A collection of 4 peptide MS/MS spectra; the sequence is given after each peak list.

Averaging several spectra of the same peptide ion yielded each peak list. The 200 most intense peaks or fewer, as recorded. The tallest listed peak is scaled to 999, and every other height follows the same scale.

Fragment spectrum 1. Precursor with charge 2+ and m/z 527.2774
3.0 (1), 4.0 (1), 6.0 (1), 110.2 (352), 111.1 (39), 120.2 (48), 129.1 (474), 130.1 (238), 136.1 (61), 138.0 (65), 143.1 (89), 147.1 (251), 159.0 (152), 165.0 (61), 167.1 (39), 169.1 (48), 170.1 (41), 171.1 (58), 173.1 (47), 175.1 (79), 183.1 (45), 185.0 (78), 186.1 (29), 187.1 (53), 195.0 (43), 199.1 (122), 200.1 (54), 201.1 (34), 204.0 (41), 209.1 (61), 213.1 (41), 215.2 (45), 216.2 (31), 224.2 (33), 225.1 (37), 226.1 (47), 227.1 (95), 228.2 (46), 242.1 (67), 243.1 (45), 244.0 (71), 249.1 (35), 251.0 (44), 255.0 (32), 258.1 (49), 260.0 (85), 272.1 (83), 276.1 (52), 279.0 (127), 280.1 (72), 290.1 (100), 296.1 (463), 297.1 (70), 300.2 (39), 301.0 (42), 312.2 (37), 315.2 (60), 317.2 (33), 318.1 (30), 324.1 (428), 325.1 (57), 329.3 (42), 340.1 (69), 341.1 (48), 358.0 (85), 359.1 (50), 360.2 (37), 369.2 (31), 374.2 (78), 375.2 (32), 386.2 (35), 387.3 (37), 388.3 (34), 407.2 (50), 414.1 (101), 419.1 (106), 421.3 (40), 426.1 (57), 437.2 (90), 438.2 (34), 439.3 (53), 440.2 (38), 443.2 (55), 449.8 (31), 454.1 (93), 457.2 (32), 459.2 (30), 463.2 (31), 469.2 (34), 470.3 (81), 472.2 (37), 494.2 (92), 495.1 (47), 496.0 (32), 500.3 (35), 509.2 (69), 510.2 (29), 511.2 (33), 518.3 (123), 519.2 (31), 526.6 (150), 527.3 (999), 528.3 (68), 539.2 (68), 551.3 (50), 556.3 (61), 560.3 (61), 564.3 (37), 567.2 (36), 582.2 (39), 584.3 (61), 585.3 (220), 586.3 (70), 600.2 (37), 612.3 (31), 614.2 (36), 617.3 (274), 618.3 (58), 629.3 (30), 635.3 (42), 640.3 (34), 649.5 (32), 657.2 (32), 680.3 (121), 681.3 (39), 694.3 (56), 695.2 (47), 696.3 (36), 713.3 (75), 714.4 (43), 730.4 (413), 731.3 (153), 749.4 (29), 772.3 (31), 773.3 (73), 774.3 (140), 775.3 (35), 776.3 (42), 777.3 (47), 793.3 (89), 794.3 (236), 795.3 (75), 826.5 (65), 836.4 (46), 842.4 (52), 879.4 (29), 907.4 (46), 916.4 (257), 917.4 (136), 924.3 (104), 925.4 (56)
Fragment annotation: 147.1 = y1; 374.2 = y3; 560.3 = y5; 617.3 = y6; 730.4 = y7; 916.4 = y8; 324.1 = b2; 437.2 = b3; 494.2 = b4; 551.3 = b5; 680.3 = b6; 794.3 = b7; 907.4 = b8; 129.1 = y1-H2O; 242.1 = y2-H2O; 600.2 = y6-NH3; 713.3 = y7-NH3; 776.3 = b7-H2O; 296.1 = a2; 879.4 = a8; 518.3 = prec-H2O^2+; 159.0 = imm(W); 438.2 = b3 13C; 618.3 = y6 13C; 681.3 = b6 13C; 714.4 = y7-NH3 13C; 731.3 = y7 13C; 795.3 = b7 13C; 917.4 = y8 13C
Leading candidate: HWIGGENIK (very strong)
Mods: none
Formula: C48H72N14O13
Share of listed intensity explained: 36%
Residues the ladder does not order: none

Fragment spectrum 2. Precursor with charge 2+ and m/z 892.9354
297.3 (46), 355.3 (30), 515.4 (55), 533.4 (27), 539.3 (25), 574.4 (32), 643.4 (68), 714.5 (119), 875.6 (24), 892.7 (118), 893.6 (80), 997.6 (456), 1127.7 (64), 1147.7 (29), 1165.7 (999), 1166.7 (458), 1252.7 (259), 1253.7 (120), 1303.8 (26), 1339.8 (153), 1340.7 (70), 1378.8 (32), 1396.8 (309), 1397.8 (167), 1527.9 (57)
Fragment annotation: 643.4 = y5; 714.5 = y6; 997.6 = y9; 1165.7 = y11; 1252.7 = y12; 1339.8 = y13; 1396.8 = y14; 1527.9 = y15; 533.4 = b6; 1147.7 = y11-H2O; 574.4 = y11-H2O^2+; 1378.8 = y14-H2O; 515.4 = b6-H2O; 1166.7 = y11 13C; 1253.7 = y12 13C; 1340.7 = y13 13C; 1397.8 = y14 13C
Leading candidate: GTVMGSSPAPSVAFFSSR (strong)
Mods: none
Formula: C78H121N21O25S
Share of listed intensity explained: 89%
Residues the ladder does not order: G1-V3, P8-A9, P10-V12, F14-R18

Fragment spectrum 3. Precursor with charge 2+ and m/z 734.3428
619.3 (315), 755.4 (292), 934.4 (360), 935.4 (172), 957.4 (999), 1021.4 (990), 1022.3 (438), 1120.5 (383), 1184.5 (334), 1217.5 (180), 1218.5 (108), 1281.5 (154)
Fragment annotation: 619.3 = y5; 934.4 = y8; 1021.4 = y9; 1184.5 = y10; 1281.5 = y11; 935.4 = y8 13C; 1022.3 = y9 13C
Leading candidate: GEPYSDEAIALM[Oxidation]R (strong)
Mods: oxidation on M12
Formula: C62H98N16O23S
Share of listed intensity explained: 58%
Residues the ladder does not order: G1-E2, D6-A8, I9-R13

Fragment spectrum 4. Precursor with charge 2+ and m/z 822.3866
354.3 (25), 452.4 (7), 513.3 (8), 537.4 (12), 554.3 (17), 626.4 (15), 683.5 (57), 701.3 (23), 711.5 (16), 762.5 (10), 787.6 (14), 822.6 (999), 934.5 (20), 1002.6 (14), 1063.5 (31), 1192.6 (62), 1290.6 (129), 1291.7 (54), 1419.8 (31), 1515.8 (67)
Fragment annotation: 626.4 = y6; 683.5 = y7; 1290.6 = y12; 1515.8 = y14; 354.3 = b3; 711.5 = b6; 554.3 = a5; 1291.7 = y12 13C
Leading candidate: KPQVEESYGSGYGSR (strong)
Mods: none
Formula: C70H106N20O26
Share of listed intensity explained: 24%
Residues the ladder does not order: P2-Q3, V4-E6, S7-Y8, S10-R15

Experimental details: Taxonomy: Zea mays. Fragmentation = HCD. Fragment tolerance: 0.5 m/z.